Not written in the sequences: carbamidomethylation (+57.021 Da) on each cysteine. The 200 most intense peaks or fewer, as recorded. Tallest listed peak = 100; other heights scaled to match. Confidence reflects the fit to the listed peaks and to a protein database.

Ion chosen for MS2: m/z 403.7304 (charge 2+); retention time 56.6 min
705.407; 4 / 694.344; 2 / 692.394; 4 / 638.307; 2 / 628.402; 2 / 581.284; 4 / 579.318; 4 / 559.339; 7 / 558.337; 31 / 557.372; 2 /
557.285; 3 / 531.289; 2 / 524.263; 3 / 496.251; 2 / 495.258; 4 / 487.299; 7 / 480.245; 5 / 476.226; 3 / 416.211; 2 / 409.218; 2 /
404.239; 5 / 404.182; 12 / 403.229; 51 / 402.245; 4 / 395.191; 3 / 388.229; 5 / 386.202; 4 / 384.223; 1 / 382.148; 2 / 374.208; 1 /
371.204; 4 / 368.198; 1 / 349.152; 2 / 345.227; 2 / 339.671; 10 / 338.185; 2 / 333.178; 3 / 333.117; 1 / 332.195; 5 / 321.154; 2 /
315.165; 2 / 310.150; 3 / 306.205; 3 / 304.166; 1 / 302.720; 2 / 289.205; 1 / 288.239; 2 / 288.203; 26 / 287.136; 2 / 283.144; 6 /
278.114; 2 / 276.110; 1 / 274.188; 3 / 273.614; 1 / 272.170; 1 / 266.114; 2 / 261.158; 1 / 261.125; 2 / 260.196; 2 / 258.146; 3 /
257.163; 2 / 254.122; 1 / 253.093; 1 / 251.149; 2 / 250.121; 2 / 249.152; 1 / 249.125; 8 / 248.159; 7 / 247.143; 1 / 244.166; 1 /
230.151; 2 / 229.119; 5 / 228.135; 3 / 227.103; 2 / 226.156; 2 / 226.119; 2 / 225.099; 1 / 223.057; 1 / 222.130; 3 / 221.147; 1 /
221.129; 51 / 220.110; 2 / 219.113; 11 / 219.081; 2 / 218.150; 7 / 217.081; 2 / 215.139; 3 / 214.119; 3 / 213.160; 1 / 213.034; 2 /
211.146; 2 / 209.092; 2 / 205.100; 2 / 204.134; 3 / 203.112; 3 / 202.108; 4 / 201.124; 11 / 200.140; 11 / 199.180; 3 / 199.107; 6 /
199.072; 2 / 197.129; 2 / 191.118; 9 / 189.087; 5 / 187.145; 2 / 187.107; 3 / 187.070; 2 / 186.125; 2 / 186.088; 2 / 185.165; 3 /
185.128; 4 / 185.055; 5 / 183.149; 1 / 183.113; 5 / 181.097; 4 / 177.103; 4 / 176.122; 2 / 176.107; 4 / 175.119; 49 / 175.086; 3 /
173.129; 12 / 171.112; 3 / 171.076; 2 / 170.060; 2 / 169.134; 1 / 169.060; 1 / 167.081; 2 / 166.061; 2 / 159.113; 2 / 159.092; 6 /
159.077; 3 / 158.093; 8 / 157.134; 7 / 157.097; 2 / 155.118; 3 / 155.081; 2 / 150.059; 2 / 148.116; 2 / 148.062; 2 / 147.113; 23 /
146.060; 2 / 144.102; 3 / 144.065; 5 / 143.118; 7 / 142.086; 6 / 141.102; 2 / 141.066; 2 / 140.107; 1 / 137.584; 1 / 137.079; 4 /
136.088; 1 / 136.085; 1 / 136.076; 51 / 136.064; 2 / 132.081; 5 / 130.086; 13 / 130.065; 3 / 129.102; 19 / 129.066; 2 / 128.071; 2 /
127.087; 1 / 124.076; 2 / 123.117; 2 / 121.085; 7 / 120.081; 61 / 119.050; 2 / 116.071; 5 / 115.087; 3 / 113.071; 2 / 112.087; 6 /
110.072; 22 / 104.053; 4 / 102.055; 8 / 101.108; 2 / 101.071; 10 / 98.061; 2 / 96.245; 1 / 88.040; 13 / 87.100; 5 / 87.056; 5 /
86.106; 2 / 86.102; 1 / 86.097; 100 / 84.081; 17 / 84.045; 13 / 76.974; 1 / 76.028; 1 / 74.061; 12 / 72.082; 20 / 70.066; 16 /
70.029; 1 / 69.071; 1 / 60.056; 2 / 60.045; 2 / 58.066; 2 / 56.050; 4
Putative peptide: TFAVNVR (prob. 99%)
Elemental formula: C36H59N11O10
Precursor error: +2.0 ppm
Explained intensity: 26%
From protein: L-xylulose reductase (dhs-21, Q21929)
Position in protein: 110-116
Taxon: Caenorhabditis elegans
Residues whose order the peaks leave open: none
Peak labels: y1 at 175.119, y2 at 274.188, y3 at 388.229, y4 at 487.299, y5 at 558.337, y6 at 705.407, b2 at 249.125, y1-NH3 at 158.093, y2-NH3 at 257.163, y3-NH3 at 371.204, a1 at 74.061, a2 at 221.129, AVNV internal at 384.223, Imm-V at 72.082, Imm-N at 87.056, Imm-R-NH3 at 112.087, Imm-F at 120.081, Imm-F M+1 at 121.085, y1 M+1 at 176.122, a2 M+1 at 222.130, y5 M+1 at 559.339

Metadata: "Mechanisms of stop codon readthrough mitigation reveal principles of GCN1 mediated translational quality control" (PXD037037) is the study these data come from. Species in the dataset: Caenorhabditis elegans and Homo sapiens. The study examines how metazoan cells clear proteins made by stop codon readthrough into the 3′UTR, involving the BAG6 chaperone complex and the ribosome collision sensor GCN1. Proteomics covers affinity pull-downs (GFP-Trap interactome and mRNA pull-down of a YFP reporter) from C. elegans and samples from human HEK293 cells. Digestion enzyme: trypsin. The measurements used Q Exactive HF as the mass spectrometer and HCD for fragmentation.